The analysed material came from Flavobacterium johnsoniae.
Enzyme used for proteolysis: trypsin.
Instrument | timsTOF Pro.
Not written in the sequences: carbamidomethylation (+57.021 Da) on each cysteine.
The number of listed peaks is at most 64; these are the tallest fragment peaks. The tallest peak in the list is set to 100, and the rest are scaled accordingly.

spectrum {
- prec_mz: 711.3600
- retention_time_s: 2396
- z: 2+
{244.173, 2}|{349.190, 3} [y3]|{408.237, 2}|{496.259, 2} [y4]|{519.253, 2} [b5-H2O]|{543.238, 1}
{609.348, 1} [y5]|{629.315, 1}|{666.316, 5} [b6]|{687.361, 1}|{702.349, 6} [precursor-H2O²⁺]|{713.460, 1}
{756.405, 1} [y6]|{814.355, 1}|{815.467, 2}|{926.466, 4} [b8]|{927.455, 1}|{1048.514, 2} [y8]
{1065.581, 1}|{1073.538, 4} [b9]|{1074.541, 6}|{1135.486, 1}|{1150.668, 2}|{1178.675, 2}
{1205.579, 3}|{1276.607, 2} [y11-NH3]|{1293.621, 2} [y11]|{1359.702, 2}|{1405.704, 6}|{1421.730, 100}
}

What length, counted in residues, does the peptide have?
Peptide length = 12 residues.

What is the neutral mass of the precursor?
(m/z − 1.00728) × 2 = 1420.705 Da.

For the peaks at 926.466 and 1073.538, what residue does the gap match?
The interval measures 147.072 and matches phenylalanine (F), residue mass 147.068.

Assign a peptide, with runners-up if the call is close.
- KGTSYEFLFMAK (prob. 0.99)

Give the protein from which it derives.
Fumarate hydratase class I (BKM63_05585, A0A1J7BUG3), residues 172 to 183; the same sequence is also encoded elsewhere (other genes: 1).

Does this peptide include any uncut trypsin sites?
1; cleavage was missed after K1.

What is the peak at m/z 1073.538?
What appears at m/z 1073.538 is b9, namely the first 9 residues (KGTSYEFLF), charge 1+.